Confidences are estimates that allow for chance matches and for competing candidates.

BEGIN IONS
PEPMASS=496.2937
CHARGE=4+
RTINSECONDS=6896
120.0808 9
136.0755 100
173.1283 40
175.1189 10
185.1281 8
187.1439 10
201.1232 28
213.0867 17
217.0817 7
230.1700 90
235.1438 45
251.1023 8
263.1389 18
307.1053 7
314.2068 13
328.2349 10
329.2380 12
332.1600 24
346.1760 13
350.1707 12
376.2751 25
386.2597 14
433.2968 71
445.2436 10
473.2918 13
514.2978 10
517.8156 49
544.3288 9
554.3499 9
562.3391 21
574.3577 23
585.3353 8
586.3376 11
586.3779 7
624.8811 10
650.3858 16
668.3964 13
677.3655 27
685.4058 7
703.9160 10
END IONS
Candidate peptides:
1. VYSILASTLK(+229.16)DEGK(+229.16) - almost certain, 99%
Mods: a TMT 6/10/11-plex tag on K10 and a TMT 6/10/11-plex tag on K14 | Molecular formula: C84[13C]8H154N18[15N]2O27 | Theoretical neutral mass: 1981.1501 Da | Bond coverage: 11 of 13 | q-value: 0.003 | Organism: Mus musculus | Precursor neutral mass: 1981.146 Da | Order taken from the database: V1-Y2
What each peak is:
immonium Y: 136.0755
SI-CO internal: 173.1283
LA internal: 185.1281
SI internal: 201.1232
tag ion: 230.1700
a2: 235.1438
YS internal: 251.1023
b2: 263.1389
SIL internal: 314.2068
b3-H2O: 332.1600
b3: 350.1707
y1: 376.2751
y2: 433.2968
b4-H2O: 445.2436
K(+229.16)D internal: 473.2918
y5^2: 517.8156
y3-H2O: 544.3288
y3: 562.3391
y6^2: 574.3577
LK(+229.16)D internal: 586.3779
y7^2: 624.8811
y8^2: 668.3964
y4: 677.3655
y9^2: 703.9160

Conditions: Sample: Mus musculus. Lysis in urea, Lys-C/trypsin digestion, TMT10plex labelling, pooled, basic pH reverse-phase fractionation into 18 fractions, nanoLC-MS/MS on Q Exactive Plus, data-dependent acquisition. Recorded for this sample: material: primary lung fibroblasts; tmt channels: control, hypoosmotic, hyperosmotic, low temperature, high temperature (duplicates) mixed in one run. Proteins were subjected to digestion with trypsin. Fragmentation by HCD.